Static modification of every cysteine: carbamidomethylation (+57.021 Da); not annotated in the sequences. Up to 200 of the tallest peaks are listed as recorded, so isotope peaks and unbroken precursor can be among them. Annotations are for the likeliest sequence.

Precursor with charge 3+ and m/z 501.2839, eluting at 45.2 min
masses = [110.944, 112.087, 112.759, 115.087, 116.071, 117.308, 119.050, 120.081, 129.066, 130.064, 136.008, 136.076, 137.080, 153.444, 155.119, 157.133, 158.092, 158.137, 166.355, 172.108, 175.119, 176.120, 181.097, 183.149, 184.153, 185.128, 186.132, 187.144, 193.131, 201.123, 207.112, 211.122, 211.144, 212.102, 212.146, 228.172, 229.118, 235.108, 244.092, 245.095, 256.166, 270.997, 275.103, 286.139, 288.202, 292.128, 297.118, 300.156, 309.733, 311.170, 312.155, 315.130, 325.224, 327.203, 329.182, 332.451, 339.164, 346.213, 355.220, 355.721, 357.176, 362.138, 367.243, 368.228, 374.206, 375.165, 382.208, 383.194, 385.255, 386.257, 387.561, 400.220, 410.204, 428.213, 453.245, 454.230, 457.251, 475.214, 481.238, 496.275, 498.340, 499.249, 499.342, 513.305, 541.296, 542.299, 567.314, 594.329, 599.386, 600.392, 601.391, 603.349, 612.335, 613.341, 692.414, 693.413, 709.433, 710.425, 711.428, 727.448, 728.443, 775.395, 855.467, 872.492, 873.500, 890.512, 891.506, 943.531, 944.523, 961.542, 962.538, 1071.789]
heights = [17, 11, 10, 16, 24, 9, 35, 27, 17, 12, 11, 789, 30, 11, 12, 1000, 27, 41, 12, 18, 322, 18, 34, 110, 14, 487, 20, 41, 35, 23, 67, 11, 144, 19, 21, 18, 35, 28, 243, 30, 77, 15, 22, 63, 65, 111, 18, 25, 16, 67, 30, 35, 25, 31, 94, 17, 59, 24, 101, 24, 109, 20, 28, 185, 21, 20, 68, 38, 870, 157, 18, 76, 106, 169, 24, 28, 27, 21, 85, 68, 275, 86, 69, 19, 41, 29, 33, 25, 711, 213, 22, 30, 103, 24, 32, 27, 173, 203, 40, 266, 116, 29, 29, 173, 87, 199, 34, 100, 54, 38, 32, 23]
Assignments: 175.119 -> y(1) +R, 288.202 -> y(2) +L, 385.255 -> y(3) +P, 193.131 -> y(3) 2+, 498.340 -> y(4) +L, 599.386 -> y(5) +T, 727.448 -> y(6) +Q, 890.512 -> y(7) +Y, 961.542 -> y(8) +A, 185.128 -> b(2) +AL, 256.166 -> b(3) +A, 428.213 -> b(5) +GD, 541.296 -> b(6) +L, 612.335 -> b(7) +A, 775.395 -> b(8) +Y, 158.092 -> y(1)-NH3, 367.243 -> y(3)-H2O, 368.228 -> y(3)-NH3, 709.433 -> y(6)-H2O, 710.425 -> y(6)-NH3, 355.220 -> y(6)-H2O 2+, 872.492 -> y(7)-H2O, 943.531 -> y(8)-H2O, 410.204 -> b(5)-H2O, 594.329 -> b(7)-H2O, 157.133 -> a(2), 228.172 -> a(3), 400.220 -> a(5), 513.305 -> a(6), 129.066 -> internal-AG, 183.149 -> internal-LP-CO, 201.123 -> internal-DL-CO, 207.112 -> internal-AY-CO, 211.144 -> internal-LP, 229.118 -> internal-DL, 235.108 -> internal-AY, 244.092 -> internal-AGD, 286.139 -> internal-GDL, 292.128 -> internal-YQ, 300.156 -> internal-DLA, 357.176 -> internal-LAGD, 112.087 -> imm R-NH3, 136.076 -> imm Y, 137.080 -> imm Y iso1, 158.137 -> a(2) iso1, 176.120 -> y(1) iso1, 184.153 -> internal-LP-CO iso1, 186.132 -> b(2) iso1, 212.146 -> internal-LP iso1, 245.095 -> internal-AGD iso1, 355.721 -> y(6)-H2O 2+ iso1, 386.257 -> y(3) iso1, 499.342 -> y(4) iso1, 542.299 -> b(6) iso1, 600.392 -> y(5) iso1, 601.391 -> y(5) iso2, 613.341 -> b(7) iso1, 711.428 -> y(6)-NH3 iso1, 873.500 -> y(7)-H2O iso1, 962.538 -> y(8) iso1
Best candidate: ALAGDLAYQTLPLR - 0.99
Chemical formula: C68H112N18O20; Theoretical neutral mass: 1500.8300 Da; Precursor error: -0.1 ppm; Share of listed intensity explained: 84%; Protein match: Lck-interacting transmembrane adapter 1 (LIME1, Q9H400); Position in protein: 228-241; Observed mass: 1500.830 Da

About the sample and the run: Organism(s): Homo sapiens. The peptide ions were fragmented by HCD.